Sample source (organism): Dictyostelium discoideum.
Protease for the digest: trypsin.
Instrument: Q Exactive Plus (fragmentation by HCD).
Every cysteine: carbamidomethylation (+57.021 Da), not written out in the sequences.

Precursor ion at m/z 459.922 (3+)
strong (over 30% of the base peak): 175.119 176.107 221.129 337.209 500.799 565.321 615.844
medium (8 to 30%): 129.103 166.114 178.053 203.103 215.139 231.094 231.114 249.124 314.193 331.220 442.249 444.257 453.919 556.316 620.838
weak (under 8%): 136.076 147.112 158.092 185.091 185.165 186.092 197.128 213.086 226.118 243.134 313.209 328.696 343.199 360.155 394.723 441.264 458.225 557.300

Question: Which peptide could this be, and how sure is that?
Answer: FTEIVDKVDRR [0.99]

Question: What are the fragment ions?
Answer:
- 175.119: y(1)
- 331.220: y(2)
- 166.114: y(2)++
- 337.209: y(5)++
- 394.723: y(6)++
- 444.257: y(7)++
- 500.799: y(8)++
- 565.321: y(9)++
- 615.844: y(10)++
- 249.124: b(2)
- 158.092: y(1)-NH3
- 313.209: y(2)-H2O
- 314.193: y(2)-NH3
- 328.696: y(5)-NH3++
- 556.316: y(9)-H2O++
- 231.114: b(2)-H2O
- 360.155: b(3)-H2O
- 221.129: a(2)
- 453.919: parent-H2O+++
- 215.139: EI-CO internal
- 243.134: EI internal
- 343.199: VDK internal
- 458.225: DKVD internal

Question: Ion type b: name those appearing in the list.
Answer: b2.

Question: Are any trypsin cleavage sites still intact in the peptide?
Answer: 2 missed: after K7 and R10.

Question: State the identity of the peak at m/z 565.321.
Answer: It is y(9)++ at m/z 565.321: the last 9 residues (EIVDKVDRR), charge 2+.